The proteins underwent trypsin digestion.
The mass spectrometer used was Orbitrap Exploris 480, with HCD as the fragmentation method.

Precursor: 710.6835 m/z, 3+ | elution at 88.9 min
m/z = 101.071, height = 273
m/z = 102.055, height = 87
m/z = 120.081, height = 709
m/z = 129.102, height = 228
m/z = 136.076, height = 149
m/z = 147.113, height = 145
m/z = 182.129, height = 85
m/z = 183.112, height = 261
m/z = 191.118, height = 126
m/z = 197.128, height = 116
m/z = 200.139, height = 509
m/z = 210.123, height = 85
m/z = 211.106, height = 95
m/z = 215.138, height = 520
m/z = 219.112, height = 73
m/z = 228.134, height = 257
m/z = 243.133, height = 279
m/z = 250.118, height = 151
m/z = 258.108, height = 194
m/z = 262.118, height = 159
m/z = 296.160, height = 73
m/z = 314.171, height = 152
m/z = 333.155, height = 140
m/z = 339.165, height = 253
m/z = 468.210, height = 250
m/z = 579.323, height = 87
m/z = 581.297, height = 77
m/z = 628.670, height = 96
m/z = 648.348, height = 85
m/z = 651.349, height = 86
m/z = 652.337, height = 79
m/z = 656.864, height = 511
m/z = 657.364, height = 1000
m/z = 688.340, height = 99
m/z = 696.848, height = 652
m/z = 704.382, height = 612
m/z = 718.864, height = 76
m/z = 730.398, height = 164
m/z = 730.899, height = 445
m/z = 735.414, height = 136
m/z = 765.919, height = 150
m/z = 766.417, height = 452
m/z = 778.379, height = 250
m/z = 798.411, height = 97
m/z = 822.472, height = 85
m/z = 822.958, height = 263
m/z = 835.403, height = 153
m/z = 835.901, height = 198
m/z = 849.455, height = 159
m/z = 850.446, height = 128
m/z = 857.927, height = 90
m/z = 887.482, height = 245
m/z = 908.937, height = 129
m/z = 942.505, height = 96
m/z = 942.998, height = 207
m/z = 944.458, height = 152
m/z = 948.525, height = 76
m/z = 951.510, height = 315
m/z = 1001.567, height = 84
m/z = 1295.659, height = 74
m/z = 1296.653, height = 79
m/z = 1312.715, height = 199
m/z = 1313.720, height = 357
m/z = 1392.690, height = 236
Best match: ELAFNYPSEMVNGVFERK
Probability: 0.99
Modifications: none
Precursor mass error: +1.6 ppm
Intensity explained: 33%
Bonds covered: 10 of 17
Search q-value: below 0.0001
Precursor neutral mass: 2129.029 Da
Ions assigned: a1 (102.055), immonium F (120.081), y1-H2O (129.102), immonium Y (136.076), y1 (147.113), a2 (215.138), b2 (243.133), b3-H2O (296.160), b3 (314.171), internal AFN (333.155), y4 (579.323), y12-NH3++ (688.340), y12++ (696.848), y6 (735.414), y13++ (778.379), b7 (835.403), y7 (849.455), y15++ (908.937), y16++ (944.458), y8 (948.525), y12 (1392.690)